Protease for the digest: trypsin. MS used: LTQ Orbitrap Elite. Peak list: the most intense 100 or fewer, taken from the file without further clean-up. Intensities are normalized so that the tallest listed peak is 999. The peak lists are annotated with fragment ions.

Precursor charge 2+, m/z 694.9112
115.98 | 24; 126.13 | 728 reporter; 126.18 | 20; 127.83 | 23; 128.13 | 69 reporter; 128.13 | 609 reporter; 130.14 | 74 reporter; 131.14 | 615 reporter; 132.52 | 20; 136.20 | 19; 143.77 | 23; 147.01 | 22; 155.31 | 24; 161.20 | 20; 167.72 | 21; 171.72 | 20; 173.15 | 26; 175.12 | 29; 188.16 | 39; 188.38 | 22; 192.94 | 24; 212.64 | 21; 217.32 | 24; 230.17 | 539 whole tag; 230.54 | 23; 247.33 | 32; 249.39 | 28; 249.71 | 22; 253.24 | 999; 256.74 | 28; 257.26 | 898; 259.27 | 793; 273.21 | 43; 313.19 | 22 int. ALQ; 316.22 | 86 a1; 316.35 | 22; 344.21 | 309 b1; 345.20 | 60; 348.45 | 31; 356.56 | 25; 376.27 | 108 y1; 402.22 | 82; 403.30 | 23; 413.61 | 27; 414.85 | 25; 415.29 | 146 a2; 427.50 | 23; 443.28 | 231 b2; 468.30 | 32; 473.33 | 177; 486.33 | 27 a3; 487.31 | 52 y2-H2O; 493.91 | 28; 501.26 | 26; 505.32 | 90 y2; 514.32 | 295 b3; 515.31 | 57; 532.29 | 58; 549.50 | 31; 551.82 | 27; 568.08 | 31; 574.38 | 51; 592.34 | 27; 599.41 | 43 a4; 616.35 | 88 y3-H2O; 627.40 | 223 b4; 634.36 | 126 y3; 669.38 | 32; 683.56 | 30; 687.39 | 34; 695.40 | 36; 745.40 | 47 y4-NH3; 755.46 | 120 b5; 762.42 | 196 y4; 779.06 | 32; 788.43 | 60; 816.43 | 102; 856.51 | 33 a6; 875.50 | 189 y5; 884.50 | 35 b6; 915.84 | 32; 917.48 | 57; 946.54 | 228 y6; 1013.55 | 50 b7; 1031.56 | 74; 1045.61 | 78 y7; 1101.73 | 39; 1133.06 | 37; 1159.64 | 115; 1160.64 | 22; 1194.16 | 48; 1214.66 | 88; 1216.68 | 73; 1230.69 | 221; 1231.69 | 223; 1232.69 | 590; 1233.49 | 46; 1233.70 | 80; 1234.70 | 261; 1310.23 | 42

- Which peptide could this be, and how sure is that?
    (tmt)-NVALQEEK(tmt) (99%)

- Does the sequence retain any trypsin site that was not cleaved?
  Count: 0.